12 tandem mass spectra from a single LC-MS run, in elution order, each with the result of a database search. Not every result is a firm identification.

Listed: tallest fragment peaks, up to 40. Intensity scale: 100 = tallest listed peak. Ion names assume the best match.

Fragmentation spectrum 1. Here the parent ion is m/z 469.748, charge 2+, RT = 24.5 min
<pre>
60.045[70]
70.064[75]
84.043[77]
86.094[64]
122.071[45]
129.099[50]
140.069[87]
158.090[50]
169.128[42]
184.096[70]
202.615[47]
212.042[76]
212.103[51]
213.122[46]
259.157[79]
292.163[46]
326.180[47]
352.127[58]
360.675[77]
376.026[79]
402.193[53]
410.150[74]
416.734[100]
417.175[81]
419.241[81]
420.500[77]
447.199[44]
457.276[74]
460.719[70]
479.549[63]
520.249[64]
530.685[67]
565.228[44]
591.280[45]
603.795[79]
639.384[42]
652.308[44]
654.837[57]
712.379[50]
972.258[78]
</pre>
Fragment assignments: none made
Possible peptides: unidentified
Precursor neutral mass: 937.481 Da

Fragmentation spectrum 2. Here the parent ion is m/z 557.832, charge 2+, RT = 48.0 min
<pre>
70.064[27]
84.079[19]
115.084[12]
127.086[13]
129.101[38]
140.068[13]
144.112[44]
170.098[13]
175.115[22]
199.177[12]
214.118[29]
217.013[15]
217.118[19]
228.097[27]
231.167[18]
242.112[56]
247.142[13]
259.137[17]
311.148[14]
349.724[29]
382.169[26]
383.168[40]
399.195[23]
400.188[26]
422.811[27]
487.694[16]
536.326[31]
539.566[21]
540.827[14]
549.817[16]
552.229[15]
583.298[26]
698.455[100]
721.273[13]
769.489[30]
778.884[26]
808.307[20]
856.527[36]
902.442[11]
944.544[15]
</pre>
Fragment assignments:
* 698.455 = y(6)
* 769.489 = y(7)
* 856.527 = y(8)
* 259.137 = b(2)
* 242.112 = b(2)-NH3
* 399.195 = b(4)-H2O
* 400.188 = b(4)-NH3
* 144.112 = a(1)
* 70.064 = Imm-P
Possible peptides:
  K[+43.0058]SSAPVLTIR (35%)
Precursor neutral mass: 1113.649 Da

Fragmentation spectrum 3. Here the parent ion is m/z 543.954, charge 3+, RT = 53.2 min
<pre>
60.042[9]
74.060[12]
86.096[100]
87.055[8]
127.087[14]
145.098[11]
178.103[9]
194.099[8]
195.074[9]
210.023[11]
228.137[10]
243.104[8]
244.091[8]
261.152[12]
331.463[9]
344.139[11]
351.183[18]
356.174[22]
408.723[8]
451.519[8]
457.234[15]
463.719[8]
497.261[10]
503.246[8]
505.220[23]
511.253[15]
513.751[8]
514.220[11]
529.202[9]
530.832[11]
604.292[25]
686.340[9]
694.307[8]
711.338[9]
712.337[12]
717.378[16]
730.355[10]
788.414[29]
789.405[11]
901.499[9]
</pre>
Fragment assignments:
* 74.060 = y(1)^2+
* 261.152 = y(2)
* 505.220 = y(4)
* 604.292 = y(5)
* 717.378 = y(6)
* 788.414 = y(7)
* 901.499 = y(8)
* 457.234 = b(8)^2+
* 511.253 = b(4)-NH3
* 711.338 = b(6)-H2O
* 712.337 = b(6)-NH3
* 356.174 = b(6)-H2O^2+
* 86.096 = Imm-L/I
* 87.055 = Imm-N
Possible peptides:
  K[+43.0058]EVQNSLALVEDNK (70%)
  [+43.0058]-KEVQNSLALVEDNK (15%)
The fragments leave the site open.
Organism: Haloferax mediterranei | Precursor neutral mass: 1628.840 Da

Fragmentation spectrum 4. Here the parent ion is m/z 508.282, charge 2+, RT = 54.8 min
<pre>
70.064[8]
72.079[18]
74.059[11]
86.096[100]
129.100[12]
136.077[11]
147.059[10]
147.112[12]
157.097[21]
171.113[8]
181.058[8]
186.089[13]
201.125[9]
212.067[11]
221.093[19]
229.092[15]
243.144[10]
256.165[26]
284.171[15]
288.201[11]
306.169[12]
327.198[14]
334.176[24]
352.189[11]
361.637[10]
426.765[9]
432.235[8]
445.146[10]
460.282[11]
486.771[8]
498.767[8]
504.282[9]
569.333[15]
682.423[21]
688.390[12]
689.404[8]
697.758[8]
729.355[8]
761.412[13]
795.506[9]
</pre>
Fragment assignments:
* 288.201 = y(2)
* 460.282 = y(4)
* 688.390 = y(6)
* 229.092 = b(2)
* 212.067 = b(2)-NH3
* 72.079 = Imm-V
* 74.059 = Imm-T
* 86.096 = Imm-L/I
Possible peptides:
  [+43.0058]-ANVDIATIR (40%)
Precursor neutral mass: 1014.549 Da

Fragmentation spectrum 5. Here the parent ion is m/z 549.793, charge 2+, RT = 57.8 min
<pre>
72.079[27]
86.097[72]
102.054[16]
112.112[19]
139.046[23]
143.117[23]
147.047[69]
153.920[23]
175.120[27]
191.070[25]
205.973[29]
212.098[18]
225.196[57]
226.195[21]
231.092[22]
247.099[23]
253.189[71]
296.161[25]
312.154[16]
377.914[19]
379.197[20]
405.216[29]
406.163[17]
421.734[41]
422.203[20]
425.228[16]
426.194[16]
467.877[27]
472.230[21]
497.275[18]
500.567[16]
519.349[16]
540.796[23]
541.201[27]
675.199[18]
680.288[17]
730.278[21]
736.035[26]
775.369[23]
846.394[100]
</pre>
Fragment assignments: none made
Possible peptides: not identified
Precursor neutral mass: 1097.571 Da

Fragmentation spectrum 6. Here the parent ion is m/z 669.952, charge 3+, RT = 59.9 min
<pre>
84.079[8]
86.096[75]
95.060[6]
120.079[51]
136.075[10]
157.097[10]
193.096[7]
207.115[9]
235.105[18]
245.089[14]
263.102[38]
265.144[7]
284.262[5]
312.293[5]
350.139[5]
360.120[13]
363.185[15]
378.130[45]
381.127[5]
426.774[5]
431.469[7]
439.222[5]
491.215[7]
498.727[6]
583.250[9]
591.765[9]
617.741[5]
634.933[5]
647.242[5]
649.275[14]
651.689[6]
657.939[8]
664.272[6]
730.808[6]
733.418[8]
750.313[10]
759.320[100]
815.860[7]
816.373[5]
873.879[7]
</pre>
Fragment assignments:
* 363.185 = y(3)
* 498.727 = y(8)^2+
* 591.765 = y(10)^2+
* 649.275 = y(11)^2+
* 730.808 = y(12)^2+
* 759.320 = y(13)^2+
* 815.860 = y(14)^2+
* 263.102 = b(2)
* 378.130 = b(3)
* 491.215 = b(4)
* 583.250 = y(10)-NH3^2+
* 750.313 = y(13)-H2O^2+
* 245.089 = b(2)-H2O
* 360.120 = b(3)-H2O
* 235.105 = a(2)
* 350.139 = a(3)
* 664.272 = parent-NH3^3+
* 84.079 = Imm-K-NH3
* 86.096 = Imm-L/I
* 120.079 = Imm-F
* 136.075 = Imm-Y
Possible peptides:
  [+27.9949]-SFDIGYDGEDHHIMSEK (55%)
  S[+27.9949]FDIGYDGEDHHIMSEK (30%)
The fragments leave the site open.
Organism: Haloferax mediterranei | Precursor neutral mass: 2006.834 Da

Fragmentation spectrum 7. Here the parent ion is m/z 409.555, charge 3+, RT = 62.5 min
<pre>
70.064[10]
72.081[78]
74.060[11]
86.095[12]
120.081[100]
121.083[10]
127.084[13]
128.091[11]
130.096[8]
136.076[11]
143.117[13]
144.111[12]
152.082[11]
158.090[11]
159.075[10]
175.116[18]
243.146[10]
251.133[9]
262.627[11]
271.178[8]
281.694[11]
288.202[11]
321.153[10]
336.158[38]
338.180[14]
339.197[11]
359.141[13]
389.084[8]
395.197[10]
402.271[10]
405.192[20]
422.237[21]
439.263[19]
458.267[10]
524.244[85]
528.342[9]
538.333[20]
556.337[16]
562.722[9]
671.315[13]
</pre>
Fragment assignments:
* 175.116 = y(1)
* 338.180 = y(2)
* 524.244 = y(4)
* 262.627 = y(4)^2+
* 671.315 = y(5)
* 336.158 = y(5)^2+
* 243.146 = b(2)
* 556.337 = b(5)
* 158.090 = y(1)-NH3
* 321.153 = y(2)-NH3
* 339.197 = b(3)-NH3
* 439.263 = b(4)-H2O
* 538.333 = b(5)-H2O
* 144.111 = a(1)
* 72.081 = Imm-V
* 74.060 = Imm-T
* 86.095 = Imm-L/I
* 120.081 = Imm-F
* 136.076 = Imm-Y
* 121.083 = Imm-F M+1
Possible peptides:
  K[+43.0058]ALTVFGEYR (80%)
  [+43.0058]-KALTVFGEYR (10%)
The fragments leave the site open.
Organism: Haloferax mediterranei | Precursor neutral mass: 1225.643 Da

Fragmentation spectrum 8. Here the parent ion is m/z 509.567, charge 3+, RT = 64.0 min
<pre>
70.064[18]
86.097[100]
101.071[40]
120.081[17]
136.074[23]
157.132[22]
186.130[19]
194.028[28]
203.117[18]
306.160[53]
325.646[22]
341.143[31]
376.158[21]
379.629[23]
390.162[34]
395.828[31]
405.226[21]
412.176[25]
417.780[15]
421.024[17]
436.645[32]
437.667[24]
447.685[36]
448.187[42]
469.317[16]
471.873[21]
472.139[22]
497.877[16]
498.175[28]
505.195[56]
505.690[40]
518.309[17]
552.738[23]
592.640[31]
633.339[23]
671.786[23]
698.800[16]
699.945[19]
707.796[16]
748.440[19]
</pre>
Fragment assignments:
* 306.160 = y(2)
* 405.226 = y(3)
* 203.117 = y(3)^2+
* 518.309 = y(4)
* 633.339 = y(5)
* 671.786 = y(11)^2+
* 471.873 = y(12)^3+
* 698.800 = y(12)-NH3^2+
* 157.132 = a(2)
* 86.097 = Imm-L/I
* 101.071 = Imm-Q
Possible peptides:
  LAAQIDEDDLVMR with a calcium ion in place of two protons (+37.947 Da); the site is not settled (40%)
Precursor neutral mass: 1525.679 Da

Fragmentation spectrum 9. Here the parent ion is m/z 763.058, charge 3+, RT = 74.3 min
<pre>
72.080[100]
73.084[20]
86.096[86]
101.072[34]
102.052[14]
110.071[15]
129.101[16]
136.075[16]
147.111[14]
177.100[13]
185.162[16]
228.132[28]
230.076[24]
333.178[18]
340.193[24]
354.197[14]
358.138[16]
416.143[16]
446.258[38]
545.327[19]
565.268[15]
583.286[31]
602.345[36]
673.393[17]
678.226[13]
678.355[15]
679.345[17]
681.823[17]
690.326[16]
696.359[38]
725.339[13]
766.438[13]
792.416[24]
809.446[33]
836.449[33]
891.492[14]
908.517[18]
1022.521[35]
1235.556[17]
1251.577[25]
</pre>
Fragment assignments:
* 147.111 = y(1)
* 333.178 = y(3)
* 446.258 = y(4)
* 545.327 = y(5)
* 602.345 = y(6)
* 673.393 = y(7)
* 836.449 = y(8)
* 1022.521 = y(10)
* 1251.577 = y(12)
* 690.326 = y(13)^2+
* 583.286 = b(5)
* 696.359 = b(6)
* 809.446 = b(7)
* 908.517 = b(8)
* 129.101 = y(1)-H2O
* 681.823 = y(13)-NH3^2+
* 565.268 = b(5)-H2O
* 678.355 = b(6)-H2O
* 679.345 = b(6)-NH3
* 792.416 = b(7)-NH3
* 891.492 = b(8)-NH3
* 228.132 = internal-VQ
* 230.076 = internal-ND
* 72.080 = Imm-V
* 86.096 = Imm-L/I
* 101.072 = Imm-Q
* 136.075 = Imm-Y
* 73.084 = Imm-V M+1
Possible peptides:
  ENPK[+43.0058]AIIVQNDGEYAGVIGEK (70%)
  [+43.0058]-ENPKAIIVQNDGEYAGVIGEK (15%)
The fragments leave the site open.
Organism: Haloferax mediterranei | Precursor neutral mass: 2286.152 Da

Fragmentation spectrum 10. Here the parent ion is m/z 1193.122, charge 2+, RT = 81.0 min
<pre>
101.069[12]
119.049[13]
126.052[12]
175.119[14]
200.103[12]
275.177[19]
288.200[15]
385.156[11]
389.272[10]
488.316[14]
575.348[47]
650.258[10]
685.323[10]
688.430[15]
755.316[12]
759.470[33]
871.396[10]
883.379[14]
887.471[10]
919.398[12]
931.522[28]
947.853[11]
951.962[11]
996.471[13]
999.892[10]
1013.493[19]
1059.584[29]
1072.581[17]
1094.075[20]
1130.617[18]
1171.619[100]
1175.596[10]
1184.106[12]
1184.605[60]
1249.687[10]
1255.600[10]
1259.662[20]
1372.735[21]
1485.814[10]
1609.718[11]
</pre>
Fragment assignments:
* 175.119 = y(1)
* 288.200 = y(2)
* 488.316 = y(4)
* 575.348 = y(5)
* 688.430 = y(6)
* 759.470 = y(7)
* 931.522 = y(9)
* 1059.584 = y(10)
* 1130.617 = y(11)
* 1259.662 = y(12)
* 1372.735 = y(13)
* 1485.814 = y(14)
* 200.103 = b(2)
* 685.323 = b(6)
* 1013.493 = b(9)
* 883.379 = b(8)-NH3
* 996.471 = b(9)-NH3
* 1609.718 = b(15)-NH3
* 1184.106 = parent-H2O^2+
* 1184.605 = parent-NH3^2+
Possible peptides:
  AQGEK[+43.0058]QSQILEAQGDAISTVLR (85%)
Formula: C99H169N31O37 | Theoretical neutral mass: 2384.2296 Da | Organism: Haloferax mediterranei | Precursor neutral mass: 2384.229 Da

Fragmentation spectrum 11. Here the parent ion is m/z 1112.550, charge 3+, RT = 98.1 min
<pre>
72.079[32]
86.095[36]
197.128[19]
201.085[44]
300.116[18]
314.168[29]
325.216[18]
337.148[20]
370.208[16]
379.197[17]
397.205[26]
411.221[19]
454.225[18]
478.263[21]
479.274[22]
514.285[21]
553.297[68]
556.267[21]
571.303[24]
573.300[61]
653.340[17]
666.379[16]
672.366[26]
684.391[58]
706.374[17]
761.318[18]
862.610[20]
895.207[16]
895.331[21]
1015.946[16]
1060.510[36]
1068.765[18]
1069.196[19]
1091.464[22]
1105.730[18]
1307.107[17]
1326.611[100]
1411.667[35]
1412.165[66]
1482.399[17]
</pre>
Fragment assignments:
* 573.300 = y(5)
* 672.366 = y(6)
* 1326.611 = y(24)^2+
* 1411.667 = y(26)^2+
* 201.085 = b(2)
* 314.168 = b(3)
* 514.285 = b(5)
* 571.303 = b(6)
* 684.391 = b(7)
* 556.267 = y(5)-NH3
* 397.205 = b(4)-H2O
* 553.297 = b(6)-H2O
* 666.379 = b(7)-H2O
* 197.128 = internal-PV
* 72.079 = Imm-V
* 86.095 = Imm-L/I
* 1412.165 = y(26)^2+ M+1
Possible peptides:
  EAITVGIPVIAMC[+57.0215]DSNNQTSNVDLVVPTNNK, carrying a sodium ion in place of a proton (+21.982 Da) at an undetermined site (40%)
Precursor neutral mass: 3334.628 Da

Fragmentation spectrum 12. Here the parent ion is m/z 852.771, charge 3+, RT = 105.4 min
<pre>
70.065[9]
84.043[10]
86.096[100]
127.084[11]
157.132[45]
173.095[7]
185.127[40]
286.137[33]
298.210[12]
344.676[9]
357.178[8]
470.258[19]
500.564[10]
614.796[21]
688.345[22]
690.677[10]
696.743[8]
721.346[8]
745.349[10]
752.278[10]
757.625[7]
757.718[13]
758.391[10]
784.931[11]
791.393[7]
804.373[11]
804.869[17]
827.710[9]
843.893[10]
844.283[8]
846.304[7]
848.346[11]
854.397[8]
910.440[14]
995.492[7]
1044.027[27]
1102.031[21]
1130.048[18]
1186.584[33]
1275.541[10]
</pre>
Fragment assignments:
* 688.345 = y(6)
* 344.676 = y(6)^2+
* 614.796 = y(12)^2+
* 804.373 = y(15)^2+
* 910.440 = y(17)^2+
* 995.492 = y(19)^2+
* 1044.027 = y(20)^2+
* 1130.048 = y(22)^2+
* 1186.584 = y(23)^2+
* 791.393 = y(23)^3+
* 185.127 = b(2)
* 298.210 = b(3)
* 470.258 = b(5)
* 157.132 = a(2)
* 286.137 = internal-IGD
* 70.065 = Imm-P
* 84.043 = Imm-E-H2O
* 86.096 = Imm-L/I
* 804.869 = y(15)^2+ M+1
Possible peptides:
  ALIGDPAVLVLDEPASGLDPGMVER and a sodium ion in place of a proton (+21.982 Da), position not fixed by the fragments (40%)
Precursor neutral mass: 2555.291 Da

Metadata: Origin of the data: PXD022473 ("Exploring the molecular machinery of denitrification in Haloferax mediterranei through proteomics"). Taxon: Haloferax mediterranei ATCC 33500. Conditions of this sample: strain: R-4 (ATCC 33500); material: membrane fraction (detergent micelles); genotype: wild type; treatment: anaerobic with 50 mM nitrate (denitrifying); time: 6 days anaerobic incubation; medium: 20% salt water with 0.5% yeast extract; extract: Triton X-100 solubilised membrane proteins; method: reversed-phase peptide LC, positive ESI QTOF, Auto MS/MS. Peptides were produced with trypsin as the protease. Frag. method: CID.